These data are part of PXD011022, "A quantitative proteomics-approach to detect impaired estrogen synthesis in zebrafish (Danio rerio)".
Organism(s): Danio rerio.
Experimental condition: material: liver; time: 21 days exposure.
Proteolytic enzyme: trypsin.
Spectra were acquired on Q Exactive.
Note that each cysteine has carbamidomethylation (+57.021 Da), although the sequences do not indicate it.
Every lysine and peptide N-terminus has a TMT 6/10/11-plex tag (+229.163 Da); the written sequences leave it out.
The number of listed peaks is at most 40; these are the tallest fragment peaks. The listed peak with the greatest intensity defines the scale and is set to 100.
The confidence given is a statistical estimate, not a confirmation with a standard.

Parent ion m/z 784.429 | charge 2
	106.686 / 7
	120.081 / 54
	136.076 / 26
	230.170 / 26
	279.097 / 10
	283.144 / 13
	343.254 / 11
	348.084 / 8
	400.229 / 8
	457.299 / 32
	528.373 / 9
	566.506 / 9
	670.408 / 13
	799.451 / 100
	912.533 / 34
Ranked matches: {"INVNEIFYDLV": 0.99}
Modified residues: only the fixed ones
Calculated monoisotopic mass: 1566.8496 Da
Cleavages seen: 5 of 10
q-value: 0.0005
Neutral mass: 1566.843 Da
Specificity: one end was not made by the enzyme
Matched peaks:
120.081,F immonium
136.076,Y immonium
230.170,intact tag
279.097,int. YD
343.254,b1
457.299,b2
528.373,a3
670.408,b4
799.451,b5
912.533,b6